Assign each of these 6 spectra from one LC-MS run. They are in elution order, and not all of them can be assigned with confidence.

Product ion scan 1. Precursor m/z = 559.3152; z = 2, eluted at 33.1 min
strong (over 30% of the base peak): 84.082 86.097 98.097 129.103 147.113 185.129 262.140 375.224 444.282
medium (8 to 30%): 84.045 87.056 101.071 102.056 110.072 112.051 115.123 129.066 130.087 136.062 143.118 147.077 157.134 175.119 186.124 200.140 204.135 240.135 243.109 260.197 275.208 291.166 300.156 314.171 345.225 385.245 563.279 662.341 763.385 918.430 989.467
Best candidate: K(+14.02)IEAVGSQSGK
Assignment confidence: low, 50%
Could also be: KIE(+14.02)AVGSQSGK [low, 40%]
The site of the modification is ambiguous.
Fragment ions (best match): 84.05 (imm. E-H2O), 84.08 (imm. K-NH3), 86.10 (imm. L/I), 101.07 (imm. Q), 102.06 (imm. E), 115.12 (a1+), 129.10 (y1-H2O+), 130.09 (y1-NH3+), 147.11 (y1+), 186.12 (y2-H2O+), 204.14 (y2+), 291.17 (y3+), 300.16 (internal EAV), 314.17 (internal IEA), 385.25 (b3+), 563.28 (y6+)

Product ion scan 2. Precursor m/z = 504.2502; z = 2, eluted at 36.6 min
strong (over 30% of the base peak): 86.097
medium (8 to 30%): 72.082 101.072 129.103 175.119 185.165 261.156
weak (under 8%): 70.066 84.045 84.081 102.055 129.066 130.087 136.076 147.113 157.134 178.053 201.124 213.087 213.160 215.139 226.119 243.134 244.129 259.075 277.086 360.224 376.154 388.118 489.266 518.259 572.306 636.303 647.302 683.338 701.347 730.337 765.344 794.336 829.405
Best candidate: GAIEM(+15.99)EVNK isolated at M+1
Assignment confidence: high, 99%
Fragment ions: 72.08 (imm. V), 84.05 (imm. E-H2O), 84.08 (imm. K-NH3), 86.10 (imm. L/I), 101.07 (a2+), 102.06 (imm. E), 129.07 (b2+), 129.10 (y1-H2O+), 130.09 (y1-NH3+), 147.11 (y1+), 215.14 (internal IE-CO), 243.13 (internal IE), 244.13 (y2-NH3+), 259.08 (internal EM(+15.99)-H2O), 261.16 (y2+), 277.09 (internal EM(+15.99)), 360.22 (y3+), 376.15 (internal M(+15.99)EV), 489.27 (y4+), 572.31 (y5-CH4SO+), 636.30 (y5+), 701.35 (y6-CH4SO+), 765.34 (y6+)

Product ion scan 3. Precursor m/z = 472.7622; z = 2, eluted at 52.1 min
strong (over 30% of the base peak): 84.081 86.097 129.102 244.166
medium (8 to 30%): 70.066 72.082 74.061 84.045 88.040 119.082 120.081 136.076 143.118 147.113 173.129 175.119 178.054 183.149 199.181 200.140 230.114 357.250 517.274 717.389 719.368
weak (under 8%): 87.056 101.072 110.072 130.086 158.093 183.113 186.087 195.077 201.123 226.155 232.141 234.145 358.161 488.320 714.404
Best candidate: TQLEDLPK isolated at M+1
Assignment confidence: high, 98%
Fragment ions: 70.07 (imm. P), 74.06 (a1+), 84.05 (imm. E-H2O), 84.08 (imm. K-NH3), 86.10 (imm. L/I), 88.04 (imm. D), 101.07 (imm. Q), 129.10 (y1-H2O+), 130.09 (y1-NH3+), 147.11 (y1+), 226.16 (y2-H2O+), 230.11 (b2+), 244.17 (y2+), 357.25 (y3+), 358.16 (internal LED), 714.40 (y6+)

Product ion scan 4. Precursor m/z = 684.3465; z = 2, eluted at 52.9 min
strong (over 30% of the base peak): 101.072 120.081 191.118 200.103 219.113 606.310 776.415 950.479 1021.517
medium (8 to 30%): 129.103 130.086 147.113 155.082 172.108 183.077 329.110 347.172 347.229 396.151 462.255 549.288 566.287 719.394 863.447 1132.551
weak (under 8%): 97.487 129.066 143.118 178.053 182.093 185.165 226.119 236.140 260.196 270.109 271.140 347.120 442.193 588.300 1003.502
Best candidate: no confident match

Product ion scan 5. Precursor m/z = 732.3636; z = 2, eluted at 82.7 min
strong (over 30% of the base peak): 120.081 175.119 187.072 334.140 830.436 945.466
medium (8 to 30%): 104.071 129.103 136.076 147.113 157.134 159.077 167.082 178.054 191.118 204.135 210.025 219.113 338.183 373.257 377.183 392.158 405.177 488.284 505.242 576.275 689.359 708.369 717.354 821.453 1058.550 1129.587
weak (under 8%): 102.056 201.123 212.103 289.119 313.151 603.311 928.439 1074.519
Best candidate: GEFAIDLNDDVVR isolated at M+1
Assignment confidence: high, 99%
Fragment ions: 102.06 (imm. E), 120.08 (imm. F), 159.08 (a2+), 175.12 (y1+), 187.07 (b2+), 191.12 (internal FA-CO), 219.11 (internal FA), 334.14 (b3+), 373.26 (y3+), 377.18 (a4+), 405.18 (b4+), 488.28 (y4+), 603.31 (y5+), 717.35 (y6+), 830.44 (y7+), 928.44 (y8-NH3+), 945.47 (y8+), 1058.55 (y9+), 1129.59 (y10+)

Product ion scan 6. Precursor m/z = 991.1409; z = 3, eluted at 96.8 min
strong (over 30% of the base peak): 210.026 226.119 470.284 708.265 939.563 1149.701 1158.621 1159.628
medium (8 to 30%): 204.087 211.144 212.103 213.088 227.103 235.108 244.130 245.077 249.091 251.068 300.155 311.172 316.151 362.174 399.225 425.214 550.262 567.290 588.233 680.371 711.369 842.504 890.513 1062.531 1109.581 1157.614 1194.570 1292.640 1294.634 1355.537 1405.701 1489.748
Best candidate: TM(+15.99)LEDLGMDEDDDEPVPLPNVNAAILK isolated at M+1
Assignment confidence: low, 60%
Fragment ions: 249.09 (b2+), 311.17 (internal PNV), 362.17 (b3+), 425.21 (internal PNVN), 470.28 (y9++), 567.29 (internal PNVNAA), 588.23 (b5-H2O+), 842.50 (y8+), 939.56 (y9+), 1149.70 (y11+)

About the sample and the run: Coral tissue and skeleton crushed, sonicated in 6 M urea, reduced (TCEP), alkylated (IAA), trypsin digested, C18 desalted with PRTC standard; 90 min 5–35% acetonitrile gradient on 40 cm C18 column, Q Exactive HF, DDA. Conditions of this sample: organism: Montipora capitata; material: coral tissue and skeletal matrix. The digest was prepared with trypsin. Which fragmentation method? HCD.